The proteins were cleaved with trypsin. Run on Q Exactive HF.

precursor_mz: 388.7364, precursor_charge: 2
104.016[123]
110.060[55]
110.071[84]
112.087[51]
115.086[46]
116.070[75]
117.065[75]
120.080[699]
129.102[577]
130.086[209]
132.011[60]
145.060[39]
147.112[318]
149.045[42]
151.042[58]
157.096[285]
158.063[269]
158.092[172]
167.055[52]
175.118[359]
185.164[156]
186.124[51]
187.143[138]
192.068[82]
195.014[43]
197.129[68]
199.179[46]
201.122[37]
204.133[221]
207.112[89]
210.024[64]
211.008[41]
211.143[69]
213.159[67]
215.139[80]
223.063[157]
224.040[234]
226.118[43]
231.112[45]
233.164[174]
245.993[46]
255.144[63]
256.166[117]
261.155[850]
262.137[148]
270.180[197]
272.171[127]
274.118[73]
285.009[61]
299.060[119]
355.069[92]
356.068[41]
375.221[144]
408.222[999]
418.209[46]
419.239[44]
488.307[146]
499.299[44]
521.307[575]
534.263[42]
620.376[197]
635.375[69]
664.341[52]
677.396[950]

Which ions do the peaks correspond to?
y1 +K 147.112 | y2 +G 204.133 | y3 +G 261.155 | y4 +F 408.222 | y5 +I 521.307 | y6 +V 620.376 | y7 +G 677.396 | b2 +VG 157.096 | b3 +V 256.166 | y1-NH3 130.086 | y2-H2O 186.124 | a2 129.102 | internal VI-CO 185.164 | internal VI 213.159 | internal GVI 270.180 | imm F 120.080

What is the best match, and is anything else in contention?
VGVIFGGK
Certainty: very high

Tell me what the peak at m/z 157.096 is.
The peak at m/z 157.096 comes from b2, that is, the first 2 residues (VG), charge 1+.

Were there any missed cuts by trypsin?
None.

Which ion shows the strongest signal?
The signal at m/z 408.222 is annotated y4: the last 4 residues (FGGK), charge 1+.

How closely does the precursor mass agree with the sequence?
Referenced to the computed m/z of 388.7369, the error is -1.3 ppm.